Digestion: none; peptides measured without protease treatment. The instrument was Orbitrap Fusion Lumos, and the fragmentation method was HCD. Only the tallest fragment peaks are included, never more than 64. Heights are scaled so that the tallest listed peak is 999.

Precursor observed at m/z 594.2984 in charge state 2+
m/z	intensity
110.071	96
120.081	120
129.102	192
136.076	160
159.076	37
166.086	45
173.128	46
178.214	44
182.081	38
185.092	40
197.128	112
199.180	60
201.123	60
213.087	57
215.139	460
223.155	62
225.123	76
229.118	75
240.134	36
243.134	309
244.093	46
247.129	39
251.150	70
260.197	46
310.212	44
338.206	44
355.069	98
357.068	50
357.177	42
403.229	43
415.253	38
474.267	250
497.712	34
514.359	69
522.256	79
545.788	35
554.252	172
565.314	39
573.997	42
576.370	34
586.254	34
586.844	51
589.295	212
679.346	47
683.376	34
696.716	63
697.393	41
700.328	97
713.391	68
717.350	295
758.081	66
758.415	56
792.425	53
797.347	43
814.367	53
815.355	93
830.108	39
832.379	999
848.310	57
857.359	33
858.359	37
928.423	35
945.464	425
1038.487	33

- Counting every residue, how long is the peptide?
  10 residues in total.

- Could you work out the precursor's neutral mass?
  Applying (m/z − 1.00728) × 2 yields 1186.582 Da.

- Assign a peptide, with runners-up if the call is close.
  ELIDQDARDL
Match confidence: 0.99

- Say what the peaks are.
  832.38	y7
215.14	a2
945.46	y8
243.13	b2
717.35	y6
474.27	y4
589.30	y5
700.33	y6-NH3
815.36	y7-NH3
225.12	b2-H2O
229.12	y2-H2O
814.37	y7-H2O
244.09	int DQ
338.21	b3-H2O
403.23	y3
357.18	int IDQ
247.13	y2
1038.49	b9-H2O

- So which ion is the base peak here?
  What appears at m/z 832.379 is y7, namely the last 7 residues (DQDARDL), charge 1+.